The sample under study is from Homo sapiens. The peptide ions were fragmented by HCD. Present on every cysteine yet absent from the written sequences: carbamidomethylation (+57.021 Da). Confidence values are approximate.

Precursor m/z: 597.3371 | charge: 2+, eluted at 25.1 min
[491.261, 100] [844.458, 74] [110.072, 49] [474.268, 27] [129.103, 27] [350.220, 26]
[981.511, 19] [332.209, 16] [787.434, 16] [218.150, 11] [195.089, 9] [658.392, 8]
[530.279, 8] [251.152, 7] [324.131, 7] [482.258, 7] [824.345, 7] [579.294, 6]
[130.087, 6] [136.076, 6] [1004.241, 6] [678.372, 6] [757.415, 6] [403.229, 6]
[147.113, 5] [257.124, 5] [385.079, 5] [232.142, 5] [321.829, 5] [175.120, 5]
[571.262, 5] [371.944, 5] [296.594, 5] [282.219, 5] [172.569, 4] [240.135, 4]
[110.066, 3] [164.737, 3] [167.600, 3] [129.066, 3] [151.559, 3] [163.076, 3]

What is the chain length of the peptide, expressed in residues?
It contains 12 residues.

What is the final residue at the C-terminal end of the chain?
That is lysine (K).

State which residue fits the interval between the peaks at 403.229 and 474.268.
The spacing comes out at 71.039. That corresponds to alanine (A), residue mass 71.037.

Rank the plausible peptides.
VLHGEALAGQAK
Probability: 99%

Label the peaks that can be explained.
110.072 H immonium, 129.066 int AG, 129.103 y_1-H2O+, 130.087 y_1-NH3+, 147.113 y_1+, 195.089 int HG, 218.150 y_2+, 251.152 int LH, 257.124 int AGQ, 324.131 int HGE, 332.209 b_3-H2O+, 350.220 b_3+, 403.229 y_4+, 474.268 y_5+, 482.258 y_10-H2O++, 491.261 y_10++, 658.392 y_7+, 787.434 y_8+, 844.458 y_9+, 981.511 y_10+

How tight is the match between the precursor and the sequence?
The computed m/z is 597.3355; the error is therefore +2.7 ppm.

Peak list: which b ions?
b3.

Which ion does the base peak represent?
At m/z 491.261: y_10++, corresponding to the last 10 residues (HGEALAGQAK), charge 2+.

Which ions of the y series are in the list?
y1, y2, y4, y5, y7, y8, y9 and y10.